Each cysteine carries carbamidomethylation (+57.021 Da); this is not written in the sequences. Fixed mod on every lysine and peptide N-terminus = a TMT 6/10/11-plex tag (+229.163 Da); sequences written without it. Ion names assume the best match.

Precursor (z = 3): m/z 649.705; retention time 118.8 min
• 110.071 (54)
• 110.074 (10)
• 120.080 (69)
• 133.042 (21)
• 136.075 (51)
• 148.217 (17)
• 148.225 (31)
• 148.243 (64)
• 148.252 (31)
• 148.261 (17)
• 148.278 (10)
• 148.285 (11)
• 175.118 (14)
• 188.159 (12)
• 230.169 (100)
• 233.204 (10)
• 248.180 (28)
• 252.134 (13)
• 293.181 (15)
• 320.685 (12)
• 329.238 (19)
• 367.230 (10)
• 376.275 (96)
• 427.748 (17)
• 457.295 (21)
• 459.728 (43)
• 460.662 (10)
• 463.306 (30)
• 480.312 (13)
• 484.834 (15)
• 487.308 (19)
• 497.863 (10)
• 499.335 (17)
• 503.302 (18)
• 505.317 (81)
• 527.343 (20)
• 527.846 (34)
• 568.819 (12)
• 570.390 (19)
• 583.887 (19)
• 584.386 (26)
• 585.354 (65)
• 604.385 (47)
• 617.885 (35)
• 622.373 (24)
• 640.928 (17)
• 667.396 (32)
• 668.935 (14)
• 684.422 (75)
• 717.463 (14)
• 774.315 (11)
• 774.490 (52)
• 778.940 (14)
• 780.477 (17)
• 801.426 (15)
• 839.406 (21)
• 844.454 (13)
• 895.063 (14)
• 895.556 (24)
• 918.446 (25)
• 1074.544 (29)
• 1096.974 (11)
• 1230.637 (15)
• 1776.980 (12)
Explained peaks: imm(C(cam)) at 133.04 | whole tag at 230.17 | y1 at 376.28 | b2 at 457.30 | y2-18 at 487.31 | y2 at 505.32 | b3 at 585.35 | y3 at 604.39 | b4-17 at 667.40 | b4 at 684.42 | y4 at 717.46 | y5 at 774.49 | b5 at 844.45 | b7 at 1074.54 | b9 at 1230.64
Plausible peptides: {"NLQVCTEVGLVEK": 0.99}
Elemental formula: C79[13C]8H149N19[15N]2O26S
Backbone bonds with an ion: 10 of 12
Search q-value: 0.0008
Species: Felis catus
Order not fixed by the main ion series: N1-L2, T6-E7

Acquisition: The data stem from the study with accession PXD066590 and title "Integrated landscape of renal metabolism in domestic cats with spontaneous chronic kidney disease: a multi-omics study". The biological source of the sample is Felis catus. Recorded for this sample: material: kidney cortex. The proteins underwent trypsin digestion. What were the spectra measured on? Orbitrap Fusion Lumos.